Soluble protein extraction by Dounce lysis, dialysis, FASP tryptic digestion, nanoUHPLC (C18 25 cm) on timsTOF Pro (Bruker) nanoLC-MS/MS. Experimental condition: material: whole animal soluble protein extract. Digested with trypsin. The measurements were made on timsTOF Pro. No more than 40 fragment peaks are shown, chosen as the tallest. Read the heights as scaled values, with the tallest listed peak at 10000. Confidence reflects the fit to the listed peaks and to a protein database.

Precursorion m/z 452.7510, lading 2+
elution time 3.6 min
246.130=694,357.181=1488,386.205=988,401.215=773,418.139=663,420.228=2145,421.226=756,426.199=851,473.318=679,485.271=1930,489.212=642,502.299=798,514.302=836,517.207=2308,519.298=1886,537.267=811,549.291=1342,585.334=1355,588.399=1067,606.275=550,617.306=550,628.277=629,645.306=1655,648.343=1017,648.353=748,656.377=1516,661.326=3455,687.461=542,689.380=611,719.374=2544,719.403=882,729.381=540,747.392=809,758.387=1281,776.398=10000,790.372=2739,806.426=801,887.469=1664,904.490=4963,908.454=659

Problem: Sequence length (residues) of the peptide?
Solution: Peptide length = 8 residues.

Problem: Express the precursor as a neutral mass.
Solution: Neutral mass = 2 × (m/z − 1.00728) = 903.487 Da.

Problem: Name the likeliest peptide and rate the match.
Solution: KGAEVC(+57.02)IK (confident)

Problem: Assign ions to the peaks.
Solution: 420.228 (y3), 519.298 (y4), 648.343 (y5), 719.374 (y6), 776.398 (y7), 386.205 (b4), 485.271 (b5), 645.306 (b6), 758.387 (b7), 628.277 (b6-NH3), 617.306 (a6), 904.490 (p)

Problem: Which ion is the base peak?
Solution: m/z 776.398 corresponds to y7, i.e. the last 7 residues (GAEVCIK), charge 1+.

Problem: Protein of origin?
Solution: Eukaryotic translation initiation factor 5B (XAT740_LOCUS28897, A0A815DV22, Adineta ricciae), residues 1038 to 1045; it is shared, with other genes numbering 7.

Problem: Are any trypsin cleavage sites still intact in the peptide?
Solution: No cut occurred after K1, so the count is 1.